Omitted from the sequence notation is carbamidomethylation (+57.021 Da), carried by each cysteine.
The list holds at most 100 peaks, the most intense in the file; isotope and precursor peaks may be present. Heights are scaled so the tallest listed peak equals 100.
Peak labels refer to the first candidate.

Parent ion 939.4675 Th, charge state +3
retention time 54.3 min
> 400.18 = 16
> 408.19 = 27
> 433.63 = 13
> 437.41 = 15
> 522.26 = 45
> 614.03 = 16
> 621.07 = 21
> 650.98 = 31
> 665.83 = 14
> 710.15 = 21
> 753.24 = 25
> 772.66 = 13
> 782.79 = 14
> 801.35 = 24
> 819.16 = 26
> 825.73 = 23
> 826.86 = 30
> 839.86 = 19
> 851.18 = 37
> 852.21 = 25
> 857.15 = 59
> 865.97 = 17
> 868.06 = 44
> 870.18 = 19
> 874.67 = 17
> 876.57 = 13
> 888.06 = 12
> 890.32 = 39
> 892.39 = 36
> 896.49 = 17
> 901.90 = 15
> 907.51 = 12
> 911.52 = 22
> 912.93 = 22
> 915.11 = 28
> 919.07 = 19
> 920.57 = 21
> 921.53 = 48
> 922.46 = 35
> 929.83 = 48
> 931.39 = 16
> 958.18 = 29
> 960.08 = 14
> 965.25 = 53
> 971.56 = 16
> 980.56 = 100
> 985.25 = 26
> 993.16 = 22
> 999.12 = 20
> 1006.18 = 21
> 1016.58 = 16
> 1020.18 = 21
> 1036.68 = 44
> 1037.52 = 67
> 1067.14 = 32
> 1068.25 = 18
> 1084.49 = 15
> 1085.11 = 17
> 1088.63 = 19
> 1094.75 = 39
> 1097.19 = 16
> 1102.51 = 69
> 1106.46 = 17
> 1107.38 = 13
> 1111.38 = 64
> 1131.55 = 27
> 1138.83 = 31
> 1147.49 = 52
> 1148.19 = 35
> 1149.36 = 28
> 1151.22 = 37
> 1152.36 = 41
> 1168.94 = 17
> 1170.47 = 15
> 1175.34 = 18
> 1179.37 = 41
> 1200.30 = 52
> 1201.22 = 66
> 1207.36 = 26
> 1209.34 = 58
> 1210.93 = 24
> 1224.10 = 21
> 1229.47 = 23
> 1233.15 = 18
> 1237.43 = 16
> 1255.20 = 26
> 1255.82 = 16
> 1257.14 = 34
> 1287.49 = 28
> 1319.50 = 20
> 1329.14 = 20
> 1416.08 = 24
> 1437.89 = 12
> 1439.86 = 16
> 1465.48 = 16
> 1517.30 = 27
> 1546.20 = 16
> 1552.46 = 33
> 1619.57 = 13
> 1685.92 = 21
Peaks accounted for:
408.19 → y(3)
522.26 → y(4)
1016.58 → y(8)
1287.49 → y(11)
929.83 → y(17)(2+)
980.56 → y(18)(2+)
1111.38 → y(20)(2+)
1148.19 → b(22)(2+)
1255.82 → b(24)(2+)
911.52 → y(7)-H2O
1037.52 → b(10)-H2O
Likeliest peptide: LDGLPVYVTPGSCGLGTLSM(+15.99)FLNTCK
Chance of being right: 85%
Formula: C123H198N30O39S3 | Calculated monoisotopic mass: 2815.3595 Da | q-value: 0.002 | Protein: Methylmalonyl-CoA mutase (Amuc_1984, B2UNS9) | Residues: 143-168 | Protein's organism: Akkermansia muciniphila | Measured neutral mass: 2815.381 Da | Stretches of unproven order: L1-V6, Y7-V8, P10-L15, G16-L18, S19-L22, C25-K26

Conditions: Derived from Akkermansia muciniphila ATCC BAA-835. Protease used: trypsin. Run on LTQ Orbitrap, fragmented with CID. Fragment tolerance: 0.5 m/z.